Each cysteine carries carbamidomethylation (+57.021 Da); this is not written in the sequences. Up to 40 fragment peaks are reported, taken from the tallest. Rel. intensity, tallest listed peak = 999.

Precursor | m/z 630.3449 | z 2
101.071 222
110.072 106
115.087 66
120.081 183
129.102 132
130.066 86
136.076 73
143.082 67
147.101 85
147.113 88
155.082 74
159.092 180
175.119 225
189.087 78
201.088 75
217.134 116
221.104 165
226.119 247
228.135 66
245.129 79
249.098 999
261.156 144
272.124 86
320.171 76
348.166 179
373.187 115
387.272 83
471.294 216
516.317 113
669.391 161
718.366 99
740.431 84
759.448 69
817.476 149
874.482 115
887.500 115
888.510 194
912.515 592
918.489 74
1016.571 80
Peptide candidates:
1. FPQFAPTPLNK - 99%
PTMs: none
Molecular formula: C61H90N14O15
Cleavages seen: 7 of 10
Protein match: non-specific serine/threonine protein kinase (CHLRE_16g661100v5, A0A2K3CTL5)
Location: 237-247
Observed mass: 1258.675 Da
Fragment matches:
101.071 222 immonium Q
110.072 106 unknown
115.087 66 unknown
120.081 183 immonium F
129.102 132 y1-H2O+
130.066 86 unknown
136.076 73 unknown
143.082 67 unknown
147.101 85 unknown
147.113 88 y1+
155.082 74 unknown
159.092 180 unknown
175.119 225 unknown
189.087 78 unknown
201.088 75 unknown
217.134 116 a2+
221.104 165 unknown
226.119 247 unknown
228.135 66 unknown
245.129 79 b2+
249.098 999 unknown
261.156 144 y2+
272.124 86 unknown
320.171 76 unknown
348.166 179 unknown
373.187 115 b3+
387.272 83 unknown
471.294 216 y4+
516.317 113 unknown
669.391 161 y6+
718.366 99 unknown
740.431 84 y7+
759.448 69 unknown
817.476 149 unknown
874.482 115 unknown
887.500 115 y8+
888.510 194 unknown
912.515 592 unknown
918.489 74 unknown
1016.571 80 unknown

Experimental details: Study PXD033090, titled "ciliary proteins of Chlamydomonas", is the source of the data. The sample was taken from Chlamydomonas reinhardtii. Recorded for this sample: strain: 21gr (CC-1690, mt+); genotype: wild type; material: cilia. The proteins underwent trypsin digestion. The peptide ions were fragmented by HCD; the mass spectrometer was Q Exactive HF.